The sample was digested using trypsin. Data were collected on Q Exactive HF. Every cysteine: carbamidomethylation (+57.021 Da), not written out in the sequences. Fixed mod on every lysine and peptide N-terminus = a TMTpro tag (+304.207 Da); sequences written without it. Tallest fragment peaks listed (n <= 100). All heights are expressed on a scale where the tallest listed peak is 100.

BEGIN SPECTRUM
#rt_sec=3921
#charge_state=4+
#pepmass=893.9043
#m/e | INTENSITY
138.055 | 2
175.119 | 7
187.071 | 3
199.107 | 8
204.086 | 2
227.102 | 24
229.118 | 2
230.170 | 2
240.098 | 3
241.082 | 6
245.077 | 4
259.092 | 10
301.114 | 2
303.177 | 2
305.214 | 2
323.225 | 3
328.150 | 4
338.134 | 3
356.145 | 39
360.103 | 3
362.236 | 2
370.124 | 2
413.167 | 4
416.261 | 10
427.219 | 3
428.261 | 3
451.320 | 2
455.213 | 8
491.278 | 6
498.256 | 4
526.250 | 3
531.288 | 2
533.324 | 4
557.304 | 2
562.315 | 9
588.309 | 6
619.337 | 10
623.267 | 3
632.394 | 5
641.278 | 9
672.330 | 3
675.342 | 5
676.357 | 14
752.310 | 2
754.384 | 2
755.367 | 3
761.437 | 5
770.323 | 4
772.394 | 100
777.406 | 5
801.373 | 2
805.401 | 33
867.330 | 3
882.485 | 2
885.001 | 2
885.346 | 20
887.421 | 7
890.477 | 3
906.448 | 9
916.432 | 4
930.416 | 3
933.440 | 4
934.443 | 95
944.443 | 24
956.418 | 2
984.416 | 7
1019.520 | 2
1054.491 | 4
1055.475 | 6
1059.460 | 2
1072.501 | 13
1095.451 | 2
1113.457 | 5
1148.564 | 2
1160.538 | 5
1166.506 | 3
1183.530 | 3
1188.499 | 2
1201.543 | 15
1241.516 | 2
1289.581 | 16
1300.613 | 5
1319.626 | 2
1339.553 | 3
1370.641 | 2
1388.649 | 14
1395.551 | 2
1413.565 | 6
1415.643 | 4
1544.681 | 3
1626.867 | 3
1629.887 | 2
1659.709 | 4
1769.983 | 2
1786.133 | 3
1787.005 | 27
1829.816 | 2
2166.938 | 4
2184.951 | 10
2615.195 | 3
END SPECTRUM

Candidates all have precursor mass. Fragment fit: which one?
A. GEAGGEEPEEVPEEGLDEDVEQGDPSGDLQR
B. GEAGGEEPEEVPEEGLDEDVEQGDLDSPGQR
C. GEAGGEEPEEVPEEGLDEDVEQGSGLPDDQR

Option A: GEAGGEEPEEVPEEGLDEDVEQGDPSGDLQR. Per candidate, the matched b and y ions number 27 for A, 23 for B and 22 for C.

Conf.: confident
Interpreted peaks:
  175.119 y1
  187.071 internal-GE
  199.107 internal-EP-28
  227.102 internal-EP
  229.118 internal-EV
  241.082 internal-EE-18
  245.077 internal-DE
  259.092 internal-EE
  301.114 internal-QGD
  303.177 y2
  305.214 tag ion
  338.134 internal-EEP-18
  356.145 internal-EEP
  360.103 internal-DED
  362.236 b1
  413.167 internal-GEEP
  416.261 y3
  455.213 internal-PEEV
  491.278 b2
  526.250 internal-PEEGL
  531.288 y4
  562.315 b3
  588.309 y5
  619.337 b4
  641.278 internal-PEEGLD
  675.342 y6
  676.357 b5
  754.384 y7-18
  755.367 y7-17
  772.394 y7
  777.406 a6
  805.401 b6
  887.421 y8
  906.448 a7
  916.432 b7-18
  934.443 b7
  944.443 y9
  1054.491 y10-18
  1055.475 y10-17
  1072.501 y10
  1160.538 b9
  1183.530 y11-18
  1201.543 y11
  1289.581 b10
  1300.613 y12
  1370.641 b11-18
  1388.649 b11
  1415.643 y13
  1544.681 y14
  1659.709 y15
  1829.816 y17
  2166.938 y20-18
  2184.951 y20